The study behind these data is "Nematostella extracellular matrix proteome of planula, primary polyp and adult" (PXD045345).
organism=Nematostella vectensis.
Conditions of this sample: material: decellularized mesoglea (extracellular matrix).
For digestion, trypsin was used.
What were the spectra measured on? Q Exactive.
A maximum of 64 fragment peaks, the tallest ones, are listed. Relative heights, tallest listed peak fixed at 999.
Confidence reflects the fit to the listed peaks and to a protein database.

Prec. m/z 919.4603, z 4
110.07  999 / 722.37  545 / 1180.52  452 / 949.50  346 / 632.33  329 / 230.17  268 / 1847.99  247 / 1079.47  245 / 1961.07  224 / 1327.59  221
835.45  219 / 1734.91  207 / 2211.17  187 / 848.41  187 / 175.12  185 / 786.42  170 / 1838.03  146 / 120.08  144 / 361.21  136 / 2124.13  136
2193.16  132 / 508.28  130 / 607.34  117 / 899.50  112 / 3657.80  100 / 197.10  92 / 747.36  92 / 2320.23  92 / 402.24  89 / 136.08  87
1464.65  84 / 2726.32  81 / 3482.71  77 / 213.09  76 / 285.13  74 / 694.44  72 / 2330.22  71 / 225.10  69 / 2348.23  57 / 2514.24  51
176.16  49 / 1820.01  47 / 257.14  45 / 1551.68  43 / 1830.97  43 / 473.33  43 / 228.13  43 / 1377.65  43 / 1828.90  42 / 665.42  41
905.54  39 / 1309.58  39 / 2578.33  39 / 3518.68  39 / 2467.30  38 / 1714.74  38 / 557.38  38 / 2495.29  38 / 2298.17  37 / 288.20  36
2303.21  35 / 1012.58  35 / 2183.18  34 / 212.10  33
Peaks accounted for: {"175.12": "y1+ +R", "288.20": "y2+ +I", "402.24": "y3+ +N", "632.33": "y5+ +TE", "747.36": "y6+ +D", "848.41": "y7+ +T", "1079.47": "y9+ +C(+57.02)A", "1180.52": "y10+ +T", "1327.59": "y11+ +F", "1464.65": "y12+ +H", "1551.68": "y13+ +S", "1714.74": "y14+ +Y", "2298.17": "y17+ +K(+229.16)II", "2514.24": "y19+ +TD", "2726.32": "y21+ +PD", "361.21": "b1+ +(+229.16)-M", "508.28": "b2+ +F", "607.34": "b3+ +V", "722.37": "b4+ +D", "835.45": "b5+ +L", "949.50": "b6+ +N", "1377.65": "b10+", "1734.91": "b11+ +K(+229.16)", "1847.99": "b12+ +I", "1961.07": "b13+ +I", "2124.13": "b14+ +Y", "2211.17": "b15+ +S", "2348.23": "b16+ +H", "2495.29": "b17+ +F", "257.14": "y4-H2O++", "1309.58": "y11-H2O+", "1830.97": "b12-NH3+", "2193.16": "b15-H2O+", "2330.22": "b16-H2O+", "2578.33": "b18-H2O+", "3482.71": "b26-H2O+", "2183.18": "a15+", "2320.23": "a16+", "2467.30": "a17+", "197.10": "int(SH-CO)", "212.10": "int(NP)", "213.09": "int(PD)", "225.10": "int(SH)", "228.13": "int(LN)", "285.13": "int(HF)", "786.42": "int(PDTDK(+229.16))", "899.50": "int(PDTDK(+229.16)I)", "110.07": "H immonium", "120.08": "F immonium", "136.08": "Y immonium", "230.17": "tag ion"}
Ranked matches:
  (+229.16)-MFVDLNPDTDK(+229.16)IIYSHFTC(+57.02)ATDTENIR | very strong
PTMs: a TMT 6/10/11-plex tag on the N-terminus, a TMT 6/10/11-plex tag on K11 and carbamidomethylation on C19; Chemical formula: C156[13C]8H254N38[15N]2O51S2; Theoretical neutral mass: 3673.8162 Da; Precursor mass error: -1.1 ppm; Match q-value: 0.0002; Protein: Guanine nucleotide-binding protein subunit alpha (NEMVEDRAFT_v1g242737, A7S470); Order not fixed by the main ion series: P7-D8, T9-D10, C19-A20, T23-E24